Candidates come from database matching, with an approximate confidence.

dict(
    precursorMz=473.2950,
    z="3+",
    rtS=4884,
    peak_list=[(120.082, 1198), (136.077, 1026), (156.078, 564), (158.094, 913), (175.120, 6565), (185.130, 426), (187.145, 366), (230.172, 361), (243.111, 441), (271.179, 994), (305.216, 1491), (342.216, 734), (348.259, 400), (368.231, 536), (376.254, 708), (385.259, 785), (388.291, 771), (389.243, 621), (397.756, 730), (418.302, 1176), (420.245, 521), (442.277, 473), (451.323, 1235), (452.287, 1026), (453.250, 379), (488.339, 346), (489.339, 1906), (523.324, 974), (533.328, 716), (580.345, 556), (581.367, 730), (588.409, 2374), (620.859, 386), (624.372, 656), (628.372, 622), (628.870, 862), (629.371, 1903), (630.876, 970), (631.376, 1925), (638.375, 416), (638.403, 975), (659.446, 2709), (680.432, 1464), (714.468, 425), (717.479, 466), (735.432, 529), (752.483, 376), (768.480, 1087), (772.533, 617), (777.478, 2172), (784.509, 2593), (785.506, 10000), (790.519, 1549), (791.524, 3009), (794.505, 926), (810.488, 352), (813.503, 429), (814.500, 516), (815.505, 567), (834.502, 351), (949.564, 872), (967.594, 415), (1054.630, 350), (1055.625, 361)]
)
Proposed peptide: (tmtpro)-FATPGVRPLR
Match confidence: 0.99
Lower-ranked matches: -
Modified residues: a TMTpro tag on the N-terminus; Formula: C59[13C]7H109N17[15N]2O15; Theoretical neutral mass: 1416.8526 Da; Mass error: +7.4 ppm; Backbone bonds with an ion: 5 of 9; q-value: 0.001; Species: Mus musculus
Peak assignments:
mz,ion
175.12,y1
385.26,y3
794.51,y7
397.76,y7^2
452.29,b1
523.32,b2
624.37,b3
158.09,y1-NH3
271.18,y2-NH3
368.23,y3-NH3
777.48,y7-NH3
389.24,y7-NH3^2
949.56,y9-NH3
120.08,imm. F
305.22,intact tag

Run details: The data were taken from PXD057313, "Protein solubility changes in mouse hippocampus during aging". Species of origin: Mus musculus. The study examines how protein solubility changes in the mouse hippocampus during aging, profiling soluble and insoluble protein fractions. Samples from different ages and fractions were labelled with 18-plex TMT, pooled, and fractionated by basic pH reverse phase chromatography, so each run holds all conditions. Sample conditions: run type: fraction series; material: hippocampus; fraction: 8. enzyme=trypsin. Spectra from Orbitrap Exploris 480, fragmentation method HCD.